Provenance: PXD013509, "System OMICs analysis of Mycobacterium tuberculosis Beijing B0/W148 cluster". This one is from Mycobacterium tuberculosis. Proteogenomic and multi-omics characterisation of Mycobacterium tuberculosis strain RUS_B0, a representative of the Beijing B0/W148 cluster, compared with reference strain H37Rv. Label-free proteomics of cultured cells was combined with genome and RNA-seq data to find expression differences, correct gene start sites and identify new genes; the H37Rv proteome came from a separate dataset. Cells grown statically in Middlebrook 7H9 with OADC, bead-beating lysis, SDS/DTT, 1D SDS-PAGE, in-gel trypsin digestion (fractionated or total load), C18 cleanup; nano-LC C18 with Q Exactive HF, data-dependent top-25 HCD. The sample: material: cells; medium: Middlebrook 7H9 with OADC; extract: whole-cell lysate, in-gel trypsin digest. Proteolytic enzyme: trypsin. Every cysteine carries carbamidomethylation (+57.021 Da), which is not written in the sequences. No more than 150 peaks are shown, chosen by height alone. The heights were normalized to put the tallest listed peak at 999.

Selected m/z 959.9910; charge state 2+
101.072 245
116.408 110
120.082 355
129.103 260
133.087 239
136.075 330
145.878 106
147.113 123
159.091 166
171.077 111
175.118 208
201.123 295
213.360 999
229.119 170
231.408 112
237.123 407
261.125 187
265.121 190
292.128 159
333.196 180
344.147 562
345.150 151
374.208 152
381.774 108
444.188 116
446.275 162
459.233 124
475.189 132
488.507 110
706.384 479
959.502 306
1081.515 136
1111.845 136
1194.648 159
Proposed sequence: TYQFNALFLDPYLWK 0.90
Elemental formula: C96H131N19O23
Calculated monoisotopic mass: 1917.9665 Da
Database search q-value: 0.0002
Measured neutral mass: 1917.967 Da
Order not shown by the fragments: T1-Y2, Q3-A6, L7-D10, P11-Y12
What each peak is:
mz,ion
101.072,immonium Q
120.082,immonium F
129.103,y1-H2O
136.075,immonium Y
147.113,y1
159.091,immonium W
237.123,a2
265.121,b2
333.196,y2
374.208,int(PYL)
446.275,y3
706.384,y5
1081.515,b9-NH3
1194.648,y9